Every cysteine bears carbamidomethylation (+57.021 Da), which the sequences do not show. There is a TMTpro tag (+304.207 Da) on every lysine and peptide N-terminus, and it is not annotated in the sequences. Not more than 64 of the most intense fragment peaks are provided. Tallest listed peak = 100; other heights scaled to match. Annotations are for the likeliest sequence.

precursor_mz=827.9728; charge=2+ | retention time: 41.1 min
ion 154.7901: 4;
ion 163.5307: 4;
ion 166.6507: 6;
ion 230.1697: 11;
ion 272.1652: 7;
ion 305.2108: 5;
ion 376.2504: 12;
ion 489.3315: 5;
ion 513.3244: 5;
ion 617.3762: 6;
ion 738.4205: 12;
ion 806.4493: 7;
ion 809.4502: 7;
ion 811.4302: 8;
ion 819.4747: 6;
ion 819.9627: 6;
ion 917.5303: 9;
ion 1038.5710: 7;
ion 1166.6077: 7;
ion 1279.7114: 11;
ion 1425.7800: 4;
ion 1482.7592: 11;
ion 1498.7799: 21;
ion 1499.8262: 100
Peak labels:
272.1652,y2 +PR
513.3244,y4 +QI
738.4205,y6 +PQ
809.4502,y7 +A
1038.5710,y9 +TQ
1166.6077,y10 +Q
1279.7114,y11 +L
376.2504,b1 +A
489.3315,b2 +L
917.5303,b6
819.4747,parent-NH3++
305.2108,cleaved tag
Best hit: ALQTQAPQQIPR [99%]
PTMs: only the fixed ones; Calculated mass: 1653.9487 Da; Error: -10.7 ppm; Share of listed intensity explained: 33%; Bonds covered: 7 of 11; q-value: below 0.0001; Source protein: Eukaryotic translation initiation factor 4 gamma 3 (EIF4G3, A0A3Q1M1I5); Organism: Bos taurus; Observed mass: 1653.931 Da; Order taken from the database: T4-Q5, P7-Q8, Q9-I10, P11-R12

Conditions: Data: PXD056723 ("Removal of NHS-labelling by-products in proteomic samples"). Organisms in this study: Homo sapiens and Bos taurus. Recorded for this sample: strain: Expi293; material: cell line tryptic peptides; treatment: Tris quench. Peptides were produced with trypsin as the protease. Run on Orbitrap Ascend, fragmented with HCD.